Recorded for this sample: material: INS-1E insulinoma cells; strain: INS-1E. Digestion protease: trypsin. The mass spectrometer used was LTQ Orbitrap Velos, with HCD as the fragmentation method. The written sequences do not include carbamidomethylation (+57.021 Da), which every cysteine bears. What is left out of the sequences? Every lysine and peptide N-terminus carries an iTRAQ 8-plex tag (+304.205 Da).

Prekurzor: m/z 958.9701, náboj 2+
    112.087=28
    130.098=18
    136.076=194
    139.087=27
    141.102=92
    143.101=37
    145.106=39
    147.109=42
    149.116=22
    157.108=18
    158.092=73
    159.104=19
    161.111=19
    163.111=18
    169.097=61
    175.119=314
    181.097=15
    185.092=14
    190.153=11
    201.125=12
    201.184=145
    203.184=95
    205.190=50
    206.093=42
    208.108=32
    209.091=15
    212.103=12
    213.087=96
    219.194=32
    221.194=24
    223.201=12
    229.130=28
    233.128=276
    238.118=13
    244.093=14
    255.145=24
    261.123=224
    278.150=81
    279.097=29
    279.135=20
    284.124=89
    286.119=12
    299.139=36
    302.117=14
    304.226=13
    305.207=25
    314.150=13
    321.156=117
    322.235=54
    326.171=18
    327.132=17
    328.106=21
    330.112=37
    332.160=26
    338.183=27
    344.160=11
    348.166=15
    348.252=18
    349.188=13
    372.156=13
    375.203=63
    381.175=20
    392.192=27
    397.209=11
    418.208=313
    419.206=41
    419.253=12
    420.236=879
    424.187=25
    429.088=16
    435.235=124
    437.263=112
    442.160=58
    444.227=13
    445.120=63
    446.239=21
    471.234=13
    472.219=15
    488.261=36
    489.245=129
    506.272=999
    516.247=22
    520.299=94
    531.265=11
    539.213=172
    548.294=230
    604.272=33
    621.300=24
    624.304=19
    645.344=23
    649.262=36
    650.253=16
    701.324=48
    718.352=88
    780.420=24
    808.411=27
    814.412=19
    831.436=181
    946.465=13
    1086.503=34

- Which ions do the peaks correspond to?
  y1+ at 175.12 | y2+ at 338.18 | y3+ at 435.24 | y4+ at 506.27 | y5+ at 621.30 | y6+ at 718.35 | y7+ at 831.44 | y8+ at 946.47 | b1+ at 420.24 | b2+ at 548.29 | b3+ at 645.34 | b4+ at 808.41 | b6+ at 1086.50 | y1-H2O+ at 157.11 | y1-NH3+ at 158.09 | y2-NH3+ at 321.16 | y3-NH3+ at 418.21 | y4-H2O+ at 488.26 | y4-NH3+ at 489.25 | y5-NH3+ at 604.27 | y6-NH3+ at 701.32 | y7-NH3+ at 814.41 | b2-NH3+ at 531.27 | a2+ at 520.30 | a4+ at 780.42 | int. AP-CO at 141.10 | int. AP at 169.10 | int. PD-CO at 185.09 | int. PD at 213.09 | int. PY-CO at 233.13 | int. PY at 261.12 | int. YD at 279.10 | int. PDA at 284.12 | int. YY-CO at 299.14 | int. DIP at 326.17 | int. YY at 327.13 | int. APY at 332.16 | int. PDAP at 381.18 | int. IPDA at 397.21 | int. PYY at 424.19 | int. YYD at 442.16 | int. PYYD at 539.21 | R-NH3 immonium at 112.09 | Y immonium at 136.08 | tag ion at 305.21 | y3-NH3+ isotope at 419.21

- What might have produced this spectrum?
  DQPYYDIPDAPYR (near certain)

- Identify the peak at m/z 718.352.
  Peak at m/z 718.352, assigned y6+: the last 6 residues (PDAPYR), charge 1+.

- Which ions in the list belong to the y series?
  y1, y2, y3, y4, y5, y6, y7 and y8.

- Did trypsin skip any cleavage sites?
  No missed sites.

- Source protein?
  Phosphatidylinositol 4-kinase alpha (Pi4ka, O08662, Rattus norvegicus), residues 1022 to 1034; number of other genes with the same peptide: 1.